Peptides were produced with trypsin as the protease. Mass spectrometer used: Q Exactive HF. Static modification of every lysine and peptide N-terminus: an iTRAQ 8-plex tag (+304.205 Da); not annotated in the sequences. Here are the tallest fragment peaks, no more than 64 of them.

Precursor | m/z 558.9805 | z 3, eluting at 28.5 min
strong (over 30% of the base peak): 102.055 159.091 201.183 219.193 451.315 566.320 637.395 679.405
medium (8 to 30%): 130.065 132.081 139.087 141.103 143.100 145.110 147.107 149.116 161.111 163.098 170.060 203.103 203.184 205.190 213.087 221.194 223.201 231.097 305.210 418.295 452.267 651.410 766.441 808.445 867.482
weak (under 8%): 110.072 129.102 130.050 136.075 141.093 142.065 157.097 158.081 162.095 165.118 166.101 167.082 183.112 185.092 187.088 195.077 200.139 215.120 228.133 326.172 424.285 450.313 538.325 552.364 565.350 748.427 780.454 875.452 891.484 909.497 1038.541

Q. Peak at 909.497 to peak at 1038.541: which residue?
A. The gap is 129.044, which matches glutamate (E), residue mass 129.043.

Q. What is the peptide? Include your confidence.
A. FNLETEWK (0.99)

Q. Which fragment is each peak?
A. [(102.055, "E immonium"), (159.091, "W immonium"), (200.139, "NL-CO internal"), (203.103, "ET-CO internal"), (213.087, "ET-H2O internal"), (228.133, "NL internal"), (231.097, "ET internal"), (305.210, "intact tag"), (424.285, "a1"), (451.315, "y1"), (538.325, "a2"), (566.320, "b2"), (637.395, "y2"), (651.410, "a3"), (679.405, "b3"), (748.427, "y3-H2O"), (766.441, "y3"), (780.454, "a4"), (808.445, "b4"), (867.482, "y4"), (891.484, "b5-H2O"), (909.497, "b5"), (1038.541, "b6")]

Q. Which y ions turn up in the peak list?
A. y1, y2, y3 and y4.

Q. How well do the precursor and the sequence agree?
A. The theoretical value, m/z 558.9819, yields a relative error of -2.5 ppm.

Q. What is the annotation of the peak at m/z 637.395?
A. The ion at m/z 637.395 is y2, corresponding to the last 2 residues (WK), charge 1+.

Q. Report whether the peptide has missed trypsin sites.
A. No, none.